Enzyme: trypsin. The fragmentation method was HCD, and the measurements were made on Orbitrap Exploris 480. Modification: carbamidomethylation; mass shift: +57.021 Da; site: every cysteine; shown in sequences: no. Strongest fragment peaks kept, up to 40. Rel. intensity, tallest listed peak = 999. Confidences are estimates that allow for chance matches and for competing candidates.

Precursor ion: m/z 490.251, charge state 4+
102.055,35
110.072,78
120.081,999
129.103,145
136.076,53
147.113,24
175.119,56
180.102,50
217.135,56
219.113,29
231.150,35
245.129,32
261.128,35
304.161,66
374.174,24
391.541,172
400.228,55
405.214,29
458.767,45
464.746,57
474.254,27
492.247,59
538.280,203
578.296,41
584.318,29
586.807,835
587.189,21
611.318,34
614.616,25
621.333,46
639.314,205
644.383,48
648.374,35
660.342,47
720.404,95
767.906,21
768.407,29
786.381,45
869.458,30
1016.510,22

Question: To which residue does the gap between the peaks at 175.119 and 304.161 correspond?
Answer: Difference 129.042, in line with glutamate (E) (residue mass 129.043).

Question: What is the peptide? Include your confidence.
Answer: KESFFFPFELPREER
Posterior probability: 99%

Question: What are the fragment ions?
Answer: 102.055 is imm(E), 120.081 is imm(F), 175.119 is y(1), 217.135 is internal-FP-CO, 245.129 is internal-FP, 304.161 is y(2), 374.174 is internal-PFE, 391.541 is y(9)+++, 400.228 is y(6)++, 464.746 is y(7)++, 492.247 is b(4), 538.280 is y(8)++, 578.296 is y(9)-NH3++, 586.807 is y(9)++, 611.318 is a(5), 639.314 is b(5), 660.342 is y(10)++, 786.381 is b(6)

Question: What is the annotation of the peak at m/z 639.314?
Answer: m/z 639.314 = b(5); the first 5 residues (KESFF), charge 1+.